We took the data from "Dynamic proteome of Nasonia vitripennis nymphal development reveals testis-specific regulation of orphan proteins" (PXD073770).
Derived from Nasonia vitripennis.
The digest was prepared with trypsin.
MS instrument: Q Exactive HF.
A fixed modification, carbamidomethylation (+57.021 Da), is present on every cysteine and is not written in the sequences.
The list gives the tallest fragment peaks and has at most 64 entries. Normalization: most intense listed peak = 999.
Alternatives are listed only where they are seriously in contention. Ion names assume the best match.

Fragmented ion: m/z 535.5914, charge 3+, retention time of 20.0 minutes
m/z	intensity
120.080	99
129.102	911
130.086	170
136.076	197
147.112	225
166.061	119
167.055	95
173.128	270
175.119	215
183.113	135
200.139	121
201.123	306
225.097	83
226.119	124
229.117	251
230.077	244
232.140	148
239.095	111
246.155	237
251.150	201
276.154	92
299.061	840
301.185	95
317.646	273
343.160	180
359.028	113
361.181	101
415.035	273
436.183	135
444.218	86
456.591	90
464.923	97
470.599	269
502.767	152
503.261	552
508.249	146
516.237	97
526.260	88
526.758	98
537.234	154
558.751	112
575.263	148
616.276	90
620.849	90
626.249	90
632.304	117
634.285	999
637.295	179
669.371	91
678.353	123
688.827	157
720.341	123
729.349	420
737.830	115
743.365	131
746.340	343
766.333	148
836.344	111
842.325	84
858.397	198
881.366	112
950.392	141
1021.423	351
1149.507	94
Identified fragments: y1 (147.112); y2 (276.154); y3 (436.183); y4 (537.234); y5 (634.285); y5²⁺ (317.646); y7 (836.344); y8 (950.392); y9 (1021.423); y10 (1149.507); y10²⁺ (575.263); y12²⁺ (688.827); y13²⁺ (746.340); b2 (229.117); b3 (343.160); y1-H2O (129.102); y1-NH3 (130.086); y5-H2O (616.276); y13-NH3²⁺ (737.830); b10-NH3²⁺ (526.260); a2 (201.123); b10-NH3²⁺ 13C (526.758)
ID: IDNLKANSDPTCEK (confidence 0.99)
Backbone bonds with an ion: 12 of 13
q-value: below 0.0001
Protein's organism: Nasonia vitripennis